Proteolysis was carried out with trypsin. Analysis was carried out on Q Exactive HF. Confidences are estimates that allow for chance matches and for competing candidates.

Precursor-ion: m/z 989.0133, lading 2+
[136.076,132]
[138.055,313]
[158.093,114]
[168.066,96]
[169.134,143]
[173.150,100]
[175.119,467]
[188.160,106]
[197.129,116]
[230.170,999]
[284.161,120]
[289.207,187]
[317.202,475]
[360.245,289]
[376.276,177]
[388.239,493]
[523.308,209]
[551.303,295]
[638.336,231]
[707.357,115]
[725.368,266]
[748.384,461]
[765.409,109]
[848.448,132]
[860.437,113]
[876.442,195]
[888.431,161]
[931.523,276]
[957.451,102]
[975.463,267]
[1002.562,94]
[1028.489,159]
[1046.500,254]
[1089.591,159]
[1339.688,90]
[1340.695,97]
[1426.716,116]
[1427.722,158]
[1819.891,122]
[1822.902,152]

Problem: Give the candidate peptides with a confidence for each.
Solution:
* [TMT6plex]-SAYSSYSAPVSSSLSVR (prob. 0.99)

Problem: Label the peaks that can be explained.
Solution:
- y1, 175.119
- y9, 931.523
- y10, 1002.562
- y11, 1089.591
- y13, 1339.688
- y14, 1426.716
- b1, 317.202
- b2, 388.239
- b3, 551.303
- b4, 638.336
- b5, 725.368
- b6, 888.431
- b7, 975.463
- b8, 1046.500
- y1-NH3, 158.093
- b5-H2O, 707.357
- b7-H2O, 957.451
- b8-H2O, 1028.489
- a1, 289.207
- a2, 360.245
- a3, 523.308
- a6, 860.437
- int. PV-CO, 169.134
- int. PV, 197.129
- int. PVS, 284.161
- imm Y, 136.076
- intact tag, 230.170
- y13 13C, 1340.695
- y14 13C, 1427.722

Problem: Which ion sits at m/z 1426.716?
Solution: m/z 1426.716: y14, the last 14 residues (SSYSAPVSSSLSVR), charge 1+.

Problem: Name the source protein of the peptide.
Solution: Neurofilament light polypeptide (Nefl, P08551), residues 38 to 54.

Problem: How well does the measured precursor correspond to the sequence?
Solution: The m/z calculates to 989.0100, so the error is +3.4 ppm.

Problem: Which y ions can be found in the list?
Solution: y1, y9, y10, y11, y13 and y14.